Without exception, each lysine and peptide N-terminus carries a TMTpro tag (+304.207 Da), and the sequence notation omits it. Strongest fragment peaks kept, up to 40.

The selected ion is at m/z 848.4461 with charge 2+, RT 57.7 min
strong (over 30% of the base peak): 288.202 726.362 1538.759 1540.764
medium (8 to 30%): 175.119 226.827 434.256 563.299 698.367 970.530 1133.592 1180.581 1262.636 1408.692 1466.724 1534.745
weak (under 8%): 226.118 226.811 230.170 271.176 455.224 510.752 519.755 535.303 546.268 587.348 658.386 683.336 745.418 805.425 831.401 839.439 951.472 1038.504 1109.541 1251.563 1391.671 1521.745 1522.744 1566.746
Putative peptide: EEYPQSAAIDLR (prob. 99%)
PTMs: only the fixed ones | Chemical formula: C68[13C]7H119N17[15N]2O25 | Calculated mass: 1694.8800 Da | Intensity explained: 62%
Peak assignments: 175.119 is y1; 226.118 is internal-PQ; 271.176 is y2-NH3; 288.202 is y2; 434.256 is b1; 455.224 is internal-PQSAA; 535.303 is a2; 563.299 is b2; 587.348 is y5; 658.386 is y6; 698.367 is a3; 726.362 is b3; 745.418 is y7; 839.439 is parent-H2O(2+); 951.472 is b5; 970.530 is y9; 1038.504 is b6; 1109.541 is b7; 1133.592 is y10; 1180.581 is b8; 1262.636 is y11; 1391.671 is b10-NH3; 1408.692 is b10

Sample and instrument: Protease for the digest: trypsin. The mass spectrometer used for acquisition was Orbitrap Fusion Lumos.